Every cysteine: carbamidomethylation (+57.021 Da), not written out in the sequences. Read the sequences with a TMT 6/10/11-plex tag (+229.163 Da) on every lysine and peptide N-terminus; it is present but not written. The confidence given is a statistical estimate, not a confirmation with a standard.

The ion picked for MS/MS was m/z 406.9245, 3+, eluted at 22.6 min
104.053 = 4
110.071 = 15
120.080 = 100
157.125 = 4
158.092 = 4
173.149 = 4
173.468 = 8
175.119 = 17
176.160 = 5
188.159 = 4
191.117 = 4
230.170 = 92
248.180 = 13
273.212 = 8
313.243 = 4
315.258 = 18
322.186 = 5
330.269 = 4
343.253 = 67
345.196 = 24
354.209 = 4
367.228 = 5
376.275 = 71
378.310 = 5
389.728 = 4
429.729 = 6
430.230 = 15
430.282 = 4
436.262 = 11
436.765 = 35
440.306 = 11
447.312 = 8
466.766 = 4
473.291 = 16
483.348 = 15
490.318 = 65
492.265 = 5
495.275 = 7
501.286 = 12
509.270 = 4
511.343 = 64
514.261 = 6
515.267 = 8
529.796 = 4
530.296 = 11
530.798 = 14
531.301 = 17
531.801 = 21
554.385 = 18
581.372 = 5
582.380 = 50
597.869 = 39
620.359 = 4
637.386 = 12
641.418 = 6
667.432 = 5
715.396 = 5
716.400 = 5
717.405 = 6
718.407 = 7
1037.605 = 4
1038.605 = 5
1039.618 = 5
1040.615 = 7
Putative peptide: LPAAFNK (99%)
Modified residues: only the fixed ones
Formula: C52[13C]8H97N11[15N]2O13
Monoisotopic mass: 1217.7538 Da
Precursor mass error: -1.7 ppm
Matched intensity: 58%
Bonds covered: 6 of 6
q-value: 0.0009
Measured neutral mass: 1217.752 Da
Stretches of unproven order: none
Assigned peaks:
- F immonium, 120.080
- tag ion, 230.170
- a1, 315.258
- b1, 343.253
- y1, 376.275
- b2, 440.306
- y2-17, 473.291
- a3, 483.348
- y2, 490.318
- b3, 511.343
- a4, 554.385
- b4, 582.380
- y3-17, 620.359
- y3, 637.386

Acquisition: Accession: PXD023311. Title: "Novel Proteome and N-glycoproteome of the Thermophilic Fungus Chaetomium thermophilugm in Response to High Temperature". This sample is of Thermochaetoides thermophila origin. The sample: strain: CGMCC 3.17990; material: mycelium; medium: CCM medium; time: 3 days growth; temperature: 30, 50 and 55 °C mixed in one TMT set; fraction: 11. Digestion protease: trypsin. Run on Q Exactive Plus, fragmented with HCD.